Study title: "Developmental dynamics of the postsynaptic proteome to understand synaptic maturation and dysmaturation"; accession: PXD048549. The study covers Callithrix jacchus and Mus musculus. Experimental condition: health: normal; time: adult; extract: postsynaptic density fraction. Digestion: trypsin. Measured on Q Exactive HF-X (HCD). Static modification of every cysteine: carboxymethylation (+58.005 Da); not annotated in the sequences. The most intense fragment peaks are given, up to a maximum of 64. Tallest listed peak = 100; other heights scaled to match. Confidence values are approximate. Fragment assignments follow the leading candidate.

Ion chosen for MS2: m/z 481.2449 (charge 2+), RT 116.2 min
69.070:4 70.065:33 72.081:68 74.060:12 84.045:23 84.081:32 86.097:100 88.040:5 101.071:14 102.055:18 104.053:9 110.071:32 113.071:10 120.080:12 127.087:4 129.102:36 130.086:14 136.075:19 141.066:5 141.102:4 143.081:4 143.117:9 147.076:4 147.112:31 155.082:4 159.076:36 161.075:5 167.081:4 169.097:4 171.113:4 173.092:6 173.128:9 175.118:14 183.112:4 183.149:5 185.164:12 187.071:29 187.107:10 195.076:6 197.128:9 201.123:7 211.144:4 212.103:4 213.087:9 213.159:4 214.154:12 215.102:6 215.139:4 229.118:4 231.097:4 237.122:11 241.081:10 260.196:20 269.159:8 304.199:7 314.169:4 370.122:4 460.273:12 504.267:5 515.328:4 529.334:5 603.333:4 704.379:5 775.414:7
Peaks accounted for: 147.11: y1 +K, 260.20: y2 +L, 504.27: y4 +DE, 603.33: y5 +V, 704.38: y6 +T, 775.41: y7 +A, 187.07: b2 +N[+0.9840]A, 129.10: y1-H2O, 130.09: y1-NH3, 241.08: b3-NH3, 88.04: a1, 159.08: a2, 143.08: int. AA, 155.08: int. AT-H2O, 173.09: int. AT, 173.13: int. TV-CO, 183.11: int. TV-H2O, 187.11: int. VD-CO, 201.12: int. TV, 215.10: int. VD, 72.08: immonium V, 74.06: immonium T, 84.05: immonium E-H2O, 84.08: immonium K-NH3, 86.10: immonium L/I, 102.06: immonium E
Likeliest peptide: N[+0.9840]AATVDELK (confidence 98%)
Modified residues: deamidation on N1 | Formula: C40H68N10O17 | Precursor error: -1.2 ppm | Intensity explained: 61% | Bond coverage: 6 of 8 | Neutral mass: 960.475 Da